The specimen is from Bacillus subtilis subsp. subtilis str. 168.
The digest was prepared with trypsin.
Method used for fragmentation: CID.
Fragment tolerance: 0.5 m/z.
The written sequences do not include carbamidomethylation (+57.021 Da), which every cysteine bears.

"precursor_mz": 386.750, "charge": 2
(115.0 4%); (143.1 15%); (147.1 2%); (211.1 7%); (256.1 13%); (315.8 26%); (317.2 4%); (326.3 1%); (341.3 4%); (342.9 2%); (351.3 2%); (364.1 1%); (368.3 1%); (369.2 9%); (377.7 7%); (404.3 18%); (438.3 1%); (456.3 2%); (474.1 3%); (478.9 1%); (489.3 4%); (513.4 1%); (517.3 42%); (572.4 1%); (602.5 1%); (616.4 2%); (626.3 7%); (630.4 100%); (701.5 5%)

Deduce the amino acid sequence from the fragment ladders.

The precursor appears at m/z 386.750 with charge 2+; its neutral mass is 771.485 Da.

We read the y series from the C-terminus, starting from water plus a proton (19.018):
y1 147.1: +128.1 = K/Q
y3 317.2: +170.1 = perhaps A + V, or G + L/I (order unknown)
y4 404.3: +87.1 = S
y5 517.3: +113.0 = L/I
y6 630.4: +113.1 = L/I
y7 701.5: +71.1 = A
Subtract the last y ion from the whole peptide (MH+): 71.0 = A

b-ion series, N-terminus onward, starting at 1.007 (a proton):
b2 143.1: +142.1 = possibly A + A
b3 256.1: +113.0 = L/I
b4 369.2: +113.1 = L/I
b5 456.3: +87.1 = S
b7 626.3: +170.0 = perhaps A + V, or G + L/I (order unknown)
End of the b ladder to MH+ - H2O: 128.2 = K/Q

Combined: AALLS[gap 170.0](K/Q). These steps give only the mass of each gap. Mass does not tell L from I, so L stands for either.

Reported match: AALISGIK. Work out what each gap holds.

170.0 = GI (calculated 170.106)
Whole peptide: calculated 771.485 Da, measured 771.485.

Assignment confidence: 99%
Ions assigned: a2 at 115.0, b2 at 143.1, y1 at 147.1, b3 at 256.1, y6++ at 315.8, y3 at 317.2, a4 at 341.3, b4 at 369.2, prec-H2O++ at 377.7, y4 at 404.3, b5 at 456.3, y5 at 517.3, b7 at 626.3, y6 at 630.4, y7 at 701.5